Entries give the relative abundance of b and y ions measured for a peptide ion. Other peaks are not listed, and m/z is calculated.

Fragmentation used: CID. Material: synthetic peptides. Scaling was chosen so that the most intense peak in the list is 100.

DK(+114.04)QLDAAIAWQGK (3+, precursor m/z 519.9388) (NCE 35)
204.134; 11 [y2]
243.619; 4 [b3^2]
259.640; 1 [y4^2]
295.158; 7 [y5^2]
300.161; 2 [b4^2]
332.193; 8 [y3]
351.700; 29 [y6^2]
357.674; 3 [b5^2]
358.172; 5 [b2]
387.219; 8 [y7^2]
393.193; 9 [b6^2]
422.737; 4 [y8^2]
428.712; 33 [b7^2]
480.251; 4 [y9^2]
485.254; 100 [b8^2]
486.231; 13 [b3]
536.793; 3 [y10^2]
589.309; 84 [y5]
599.315; 5 [b4]
600.822; 4 [y11^2]
613.812; 13 [b10^2]
677.841; 17 [b11^2]
702.393; 26 [y6]
706.352; 10 [b12^2]
714.342; 8 [b5]
721.891; 1 [y12^2]
773.430; 3 [y7]
785.379; 9 [b6]
856.416; 28 [b7]
969.500; 4 [b8]
1040.537; 1 [b9]

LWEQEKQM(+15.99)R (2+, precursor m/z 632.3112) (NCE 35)
300.171; 62 [b2]
429.213; 12 [b3]
450.213; 75 [y3]
482.729; 88 [y7^2]
557.272; 12 [b4]
575.769; 88 [y8^2]
578.308; 75 [y4]
686.314; 38 [b5]
707.350; 38 [y5]
835.409; 62 [y6]
964.452; 100 [y7]

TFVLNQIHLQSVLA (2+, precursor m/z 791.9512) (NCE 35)
249.123; 2 [b2]
302.207; 1 [y3]
348.192; 4 [b3]
389.239; 4 [y4]
461.276; 3 [b4]
517.298; 2 [y5]
575.319; 4 [b5]
597.835; 14 [b10^2]
618.359; 4 [y11^2]
630.382; 4 [y6]
641.351; 28 [b11^2]
667.893; 10 [y12^2]
690.885; 100 [b12^2]
703.377; 8 [b6]
747.427; 97 [b13^2]
767.441; 10 [y7]
816.461; 5 [b7]
880.525; 5 [y8]
953.520; 6 [b8]
1008.584; 3 [y9]
1066.604; 4 [b9]
1122.627; 8 [y10]
1194.663; 23 [b10]
1235.711; 5 [y11]
1281.695; 5 [b11]
1334.779; 1 [y12]
1380.763; 18 [b12]

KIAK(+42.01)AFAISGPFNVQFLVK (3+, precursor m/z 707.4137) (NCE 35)
242.186; 2 [b2]
246.181; 7 [y2]
277.687; 1 [b5^2]
313.223; 2 [b3]
317.700; 2 [y5^2]
359.265; 9 [y3]
386.739; 2 [b7^2]
424.255; 3 [y7^2]
443.281; 9 [b8^2]
483.329; 6 [b4]
486.797; 16 [b9^2]
497.790; 3 [y8^2]
506.334; 28 [y4]
515.308; 18 [b10^2]
546.316; 79 [y9^2]
554.366; 7 [b5]
563.835; 4 [b11^2]
574.827; 56 [y10^2]
618.343; 54 [y11^2]
634.392; 27 [y5]
637.369; 6 [b12^2]
674.885; 19 [y12^2]
694.390; 14 [b13^2]
701.434; 10 [b6]
733.461; 13 [y6]
743.924; 16 [b14^2]
772.472; 17 [b7]
783.938; 10 [y14^2]
807.954; 23 [b15^2]
819.456; 4 [y15^2]
847.504; 17 [y7]
881.488; 20 [b16^2]
885.556; 28 [b8]
904.509; 3 [y16^2]
938.030; 25 [b17^2]
940.027; 9 [y17^2]
972.588; 26 [b9]
987.564; 100 [b18^2]
994.572; 5 [y8]
996.569; 2 [y18^2]
1029.609; 25 [b10]
1091.625; 36 [y9]
1148.646; 15 [y10]
1235.678; 12 [y11]
1348.762; 1 [y12]